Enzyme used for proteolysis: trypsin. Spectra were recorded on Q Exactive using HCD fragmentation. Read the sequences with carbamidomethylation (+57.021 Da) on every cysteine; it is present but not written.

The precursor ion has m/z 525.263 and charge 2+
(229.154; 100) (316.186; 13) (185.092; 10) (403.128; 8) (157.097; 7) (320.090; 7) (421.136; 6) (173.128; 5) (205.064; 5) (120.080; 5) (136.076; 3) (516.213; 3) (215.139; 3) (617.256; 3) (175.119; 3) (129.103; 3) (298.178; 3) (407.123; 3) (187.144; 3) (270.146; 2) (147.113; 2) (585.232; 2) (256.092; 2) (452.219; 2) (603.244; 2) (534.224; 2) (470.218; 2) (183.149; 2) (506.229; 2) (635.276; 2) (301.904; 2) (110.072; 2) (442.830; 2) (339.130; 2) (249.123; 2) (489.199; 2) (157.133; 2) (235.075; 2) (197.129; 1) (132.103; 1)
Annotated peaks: y1 = 132.103 | int. SP-CO = 157.097 | int. SP = 185.092 | int. TI-CO = 187.144 | int. TI-H2O = 197.129 | b2 = 205.064 | int. TI = 215.139 | y2 = 229.154 | b3-CH4SO = 256.092 | y3-H2O = 298.178 | y3 = 316.186 | b3 = 320.090 | b4-H2O = 403.128 | b4 = 421.136 | a5 = 506.229 | b5-H2O = 516.213 | b5 = 534.224 | b6-H2O = 617.256 | b6 = 635.276
Shortlist:
1. M[Oxidation]GDTITVSPL, 99%
Modifications: oxidation on M1
Formula: C44H76N10O17S
Explained intensity: 78%
Residues whose order the peaks leave open: M1-G2